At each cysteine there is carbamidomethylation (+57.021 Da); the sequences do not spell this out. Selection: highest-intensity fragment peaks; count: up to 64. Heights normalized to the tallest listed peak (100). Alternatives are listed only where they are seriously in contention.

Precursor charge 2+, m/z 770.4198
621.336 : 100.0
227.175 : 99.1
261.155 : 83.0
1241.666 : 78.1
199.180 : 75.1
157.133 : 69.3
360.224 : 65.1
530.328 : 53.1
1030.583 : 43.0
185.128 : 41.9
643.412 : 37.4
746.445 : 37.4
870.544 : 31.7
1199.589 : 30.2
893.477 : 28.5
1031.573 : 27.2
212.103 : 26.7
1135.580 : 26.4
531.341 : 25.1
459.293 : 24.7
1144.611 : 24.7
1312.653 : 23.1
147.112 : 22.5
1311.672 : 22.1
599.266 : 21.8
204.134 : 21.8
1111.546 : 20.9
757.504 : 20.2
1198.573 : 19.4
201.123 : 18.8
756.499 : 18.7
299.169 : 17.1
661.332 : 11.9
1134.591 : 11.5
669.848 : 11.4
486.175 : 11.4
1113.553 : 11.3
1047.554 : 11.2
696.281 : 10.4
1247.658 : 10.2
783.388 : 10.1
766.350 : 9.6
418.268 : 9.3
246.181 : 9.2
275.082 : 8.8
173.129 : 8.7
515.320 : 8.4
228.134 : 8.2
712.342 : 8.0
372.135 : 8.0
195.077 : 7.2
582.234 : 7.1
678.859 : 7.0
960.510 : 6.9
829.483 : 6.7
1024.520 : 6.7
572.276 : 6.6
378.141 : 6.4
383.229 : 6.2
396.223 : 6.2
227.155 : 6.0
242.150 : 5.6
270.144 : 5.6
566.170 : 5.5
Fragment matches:
  147.112 y1
  157.133 a2
  185.128 b2
  199.180 internal LI-CO
  204.134 y2
  212.103 internal NP
  227.175 internal LI
  228.134 internal IN
  261.155 y3
  275.082 internal NC
  299.169 b3
  360.224 y4
  372.135 internal PNC
  396.223 b4
  459.293 y5
  486.175 internal NPNC
  530.328 y6
  621.336 y12++
  643.412 y7
  669.848 y13-NH3++
  712.342 internal PNCNLI
  756.499 y8
  870.544 y9
  1144.611 y11
  1241.666 y12
Shortlist:
1) AINPNCNLIAVVGGK - 99%
Formula: C66H114N20O20S; Cleavages seen: 12 of 14; Neutral mass: 1538.825 Da

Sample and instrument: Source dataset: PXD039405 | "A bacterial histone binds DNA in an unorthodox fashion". Experimental condition: organism: Bdellovibrio bacteriovorus; material: cells; extract: whole cell extract; method: Q Exactive, HCD, 120 min gradient. The protease here was trypsin. The method of fragmentation was HCD.